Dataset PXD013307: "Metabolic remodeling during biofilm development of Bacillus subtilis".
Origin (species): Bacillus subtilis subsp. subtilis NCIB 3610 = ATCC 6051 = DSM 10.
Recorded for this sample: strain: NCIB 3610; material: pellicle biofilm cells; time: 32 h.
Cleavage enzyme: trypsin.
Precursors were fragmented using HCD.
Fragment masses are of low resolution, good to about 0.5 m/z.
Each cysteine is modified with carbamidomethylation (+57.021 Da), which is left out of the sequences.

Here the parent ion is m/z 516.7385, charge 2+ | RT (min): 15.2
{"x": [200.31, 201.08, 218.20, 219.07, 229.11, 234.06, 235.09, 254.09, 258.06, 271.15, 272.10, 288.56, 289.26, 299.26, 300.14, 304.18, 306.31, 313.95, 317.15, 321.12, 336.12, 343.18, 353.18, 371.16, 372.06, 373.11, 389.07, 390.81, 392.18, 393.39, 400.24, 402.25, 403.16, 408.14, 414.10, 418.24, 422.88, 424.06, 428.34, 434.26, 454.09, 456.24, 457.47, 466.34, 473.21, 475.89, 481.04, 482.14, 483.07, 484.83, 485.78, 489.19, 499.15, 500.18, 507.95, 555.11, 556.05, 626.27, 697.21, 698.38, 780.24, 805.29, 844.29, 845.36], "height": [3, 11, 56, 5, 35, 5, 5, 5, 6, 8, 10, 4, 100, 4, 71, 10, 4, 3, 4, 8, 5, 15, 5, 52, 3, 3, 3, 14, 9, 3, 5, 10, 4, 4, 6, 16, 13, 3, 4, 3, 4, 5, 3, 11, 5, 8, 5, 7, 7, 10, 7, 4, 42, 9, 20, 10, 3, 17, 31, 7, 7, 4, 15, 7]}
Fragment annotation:
- 234.06: y(2) +SK
- 321.12: y(3) +S
- 392.18: y(4) +A
- 555.11: y(5) +Y
- 626.27: y(6) +A
- 697.21: y(7) +A
- 844.29: y(8) +M(+15.99)
- 422.88: y(8)²⁺
- 466.34: y(9)²⁺ +S
- 336.12: b(3) +TSM(+15.99)
- 304.18: y(3)-NH3
- 389.07: b(4)-H2O
- 507.95: prec-H2O²⁺
- 556.05: y(5) iso1
- 698.38: y(7) iso1
- 845.36: y(8) iso1
Peptide candidates: {"TSM(+15.99)AAYASSK": "99%"}
Chemical formula: C42H69N11O17S
Theoretical neutral mass: 1031.4594 Da
Error: +3.0 ppm
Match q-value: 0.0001
Protein match: 2,3-dihydro-2,3-dihydroxybenzoate dehydrogenase (dhbA, P39071)
Location: 152-161
Organism: Bacillus subtilis
Measured neutral mass: 1031.462 Da